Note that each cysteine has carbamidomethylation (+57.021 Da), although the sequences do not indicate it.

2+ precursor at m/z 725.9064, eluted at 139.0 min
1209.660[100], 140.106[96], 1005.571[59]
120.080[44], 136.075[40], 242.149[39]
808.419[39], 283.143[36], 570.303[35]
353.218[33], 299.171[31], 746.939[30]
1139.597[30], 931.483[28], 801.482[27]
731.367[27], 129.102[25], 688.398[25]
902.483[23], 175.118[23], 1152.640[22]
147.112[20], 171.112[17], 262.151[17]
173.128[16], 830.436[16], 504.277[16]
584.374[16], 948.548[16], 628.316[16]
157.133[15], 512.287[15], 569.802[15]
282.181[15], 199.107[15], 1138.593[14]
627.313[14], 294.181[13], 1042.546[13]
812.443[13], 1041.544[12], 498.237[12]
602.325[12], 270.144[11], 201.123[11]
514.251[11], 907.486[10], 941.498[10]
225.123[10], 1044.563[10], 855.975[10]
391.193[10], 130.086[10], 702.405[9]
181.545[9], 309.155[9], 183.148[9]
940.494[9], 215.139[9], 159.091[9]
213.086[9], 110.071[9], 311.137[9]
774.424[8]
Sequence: GK(prop)GFGFIK(prop)LESR 90%
Mods: propionylation on K2 and propionylation on K8
Chemical formula: C68H107N17O18
Calculated mass: 1449.7980 Da
Share of listed intensity explained: 33%
Bond coverage: 10 of 11
Protein's organism: Homo sapiens
Neutral mass: 1449.798 Da
Residues the ladder does not order: G1-K2
Marked peaks: 1209.660 (y10) | 1005.571 (y8) | 120.080 (immonium F) | 242.149 (b2) | 299.171 (b3) | 801.482 (y6) | 688.398 (y5) | 175.118 (y1) | 1152.640 (y9) | 262.151 (y2) | 504.277 (y4) | 948.548 (y7) | 225.123 (b2-NH3) | 391.193 (y3)

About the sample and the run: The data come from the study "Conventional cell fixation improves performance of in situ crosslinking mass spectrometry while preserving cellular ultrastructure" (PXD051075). Species in the dataset: Escherichia coli and Homo sapiens. Digestion enzyme: trypsin. Mass spectrometer: Orbitrap Eclipse. Fragmentation method: HCD.